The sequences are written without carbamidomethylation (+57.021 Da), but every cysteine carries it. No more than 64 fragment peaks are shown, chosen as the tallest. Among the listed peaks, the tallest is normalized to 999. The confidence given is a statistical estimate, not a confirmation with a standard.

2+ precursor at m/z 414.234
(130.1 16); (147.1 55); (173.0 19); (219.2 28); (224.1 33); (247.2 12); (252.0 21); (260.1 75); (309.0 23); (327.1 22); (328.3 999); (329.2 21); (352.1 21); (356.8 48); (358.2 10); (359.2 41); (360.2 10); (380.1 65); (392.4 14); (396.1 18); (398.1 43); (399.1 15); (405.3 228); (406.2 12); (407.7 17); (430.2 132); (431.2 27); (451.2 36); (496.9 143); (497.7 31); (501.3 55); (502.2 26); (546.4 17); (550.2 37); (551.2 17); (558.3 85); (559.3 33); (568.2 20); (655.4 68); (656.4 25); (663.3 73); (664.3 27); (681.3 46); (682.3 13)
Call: DGPAQVIK (prob. 95%)
PTMs: none | Molecular formula: C36H62N10O12 | Theoretical neutral mass: 826.4549 Da | Protein's organism: Chlamydomonas reinhardtii | Order not fixed by the main ion series: A4-Q5
Annotated peaks:
- 147.1: y1+
- 252.0: b3-H2O+
- 260.1: y2+
- 328.3: y6++
- 356.8: y7++
- 359.2: y3+
- 360.2: y3+ isotope
- 405.3: precursor-H2O++
- 451.2: b5-H2O+
- 550.2: b6-H2O+
- 558.3: y5+
- 559.3: y5+ isotope
- 568.2: b6+
- 655.4: y6+
- 656.4: y6+ isotope
- 663.3: b7-H2O+
- 681.3: b7+
- 682.3: b7+ isotope

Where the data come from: Taxon: Chlamydomonas reinhardtii. Digestion protease: trypsin. The fragment scans are low resolution (about ±0.5 m/z).